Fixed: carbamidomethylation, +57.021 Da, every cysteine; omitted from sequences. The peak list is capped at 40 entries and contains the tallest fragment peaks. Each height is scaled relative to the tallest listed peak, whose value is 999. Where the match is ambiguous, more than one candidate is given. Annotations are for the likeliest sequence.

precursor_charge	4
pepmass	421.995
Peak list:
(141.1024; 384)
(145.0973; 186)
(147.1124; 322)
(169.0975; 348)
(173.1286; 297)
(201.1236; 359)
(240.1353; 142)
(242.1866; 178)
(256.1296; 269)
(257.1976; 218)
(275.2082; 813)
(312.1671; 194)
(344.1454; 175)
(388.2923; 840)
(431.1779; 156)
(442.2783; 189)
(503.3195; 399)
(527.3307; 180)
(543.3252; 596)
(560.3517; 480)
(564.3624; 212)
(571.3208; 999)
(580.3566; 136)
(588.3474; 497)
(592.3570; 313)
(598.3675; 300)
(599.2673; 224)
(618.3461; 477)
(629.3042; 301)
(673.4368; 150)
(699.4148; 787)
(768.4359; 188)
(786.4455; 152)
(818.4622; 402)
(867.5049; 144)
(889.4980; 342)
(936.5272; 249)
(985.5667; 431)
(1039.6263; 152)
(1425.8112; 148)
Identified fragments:
141.1024 → internal-PA-28
145.0973 → a2
147.1124 → y1
169.0975 → internal-PA
173.1286 → internal-SL-28
201.1236 → internal-SL
242.1866 → internal-IK
256.1296 → internal-PAS
257.1976 → y2-18
275.2082 → y2
312.1671 → b3-17
344.1454 → internal-LDD
388.2923 → y3
431.1779 → internal-SLDD
442.2783 → b4
503.3195 → y4
527.3307 → internal-RLEK
543.3252 → a5
571.3208 → b5
599.2673 → internal-PASLDD
618.3461 → y5
699.4148 → b6
818.4622 → y7
867.5049 → b8
889.4980 → y8
936.5272 → b9-18
ID: TARLEKPASLDDIKK - firm, 99%
Modified residues: none; Molecular formula: C73H129N21O24; Calculated mass: 1683.9519 Da; Bond coverage: 10 of 14; Order not shown by the fragments: T1-L4, S9-L10

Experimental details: Origin (species): Caenorhabditis elegans. Conditions of this sample: strain: syp-4::ha(ie29); gfp::cosa-1(meIs8); genotype: HA-tagged SYP-4, GFP-tagged COSA-1; material: meiotic nuclei from germline; time: young adult (48 hours after L1); medium: peptone-enriched nematode growth medium with E. coli OP50; treatment: bait: anti-HA antibody (SYP-4::HA); extract: anti-HA immunoprecipitation, in-gel digestion. Digestion: chymotrypsin.